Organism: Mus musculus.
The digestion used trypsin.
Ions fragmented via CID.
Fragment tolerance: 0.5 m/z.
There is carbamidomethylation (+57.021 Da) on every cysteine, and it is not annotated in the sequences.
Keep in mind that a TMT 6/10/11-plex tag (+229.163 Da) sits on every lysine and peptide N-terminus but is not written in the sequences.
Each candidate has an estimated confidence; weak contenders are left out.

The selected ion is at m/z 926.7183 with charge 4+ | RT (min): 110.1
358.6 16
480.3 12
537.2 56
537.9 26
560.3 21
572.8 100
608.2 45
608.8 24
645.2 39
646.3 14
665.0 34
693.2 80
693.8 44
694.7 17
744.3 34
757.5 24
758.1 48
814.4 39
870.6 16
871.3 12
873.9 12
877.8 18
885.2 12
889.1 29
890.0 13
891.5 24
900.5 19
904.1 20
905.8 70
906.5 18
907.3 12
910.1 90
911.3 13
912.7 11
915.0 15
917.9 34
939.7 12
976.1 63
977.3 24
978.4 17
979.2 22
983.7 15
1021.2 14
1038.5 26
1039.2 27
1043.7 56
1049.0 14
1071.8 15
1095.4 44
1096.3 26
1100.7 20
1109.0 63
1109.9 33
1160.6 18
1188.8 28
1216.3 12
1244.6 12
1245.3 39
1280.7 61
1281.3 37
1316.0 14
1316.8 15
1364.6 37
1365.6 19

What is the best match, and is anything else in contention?
ASQEPFSPAEDVMETDLLEGLAANQDRPSK
Chance of being right: 99%

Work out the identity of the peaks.
y(8)++ or b(9)++ (572.8), y(23)+++ (910.1), y(11)++ (693.2), y(18)++ (1109.0), b(7) (976.1), y(21)++ or b(22)++ (1280.7), y(7)++ or b(8)++ (537.2), y(17)++ (1043.7), y(9)++ (608.2), b(18)++ (1095.4), y(13)++ (814.4), b(4) (645.2), b(21)++ (1245.3), y(23)++ (1364.6), b(6) (889.1), b(20)++ (1188.8), b(17)++ (1039.2), b(7) M+1 (977.3), y(16)++ (979.2), y(3) (560.3), y(22)+++ (877.8), y(4)++ (358.6), y(22)++ or b(23)++ (1316.0), b(4) M+1 (646.3), b(6) M+1 (890.0), y(20)++ (1216.3)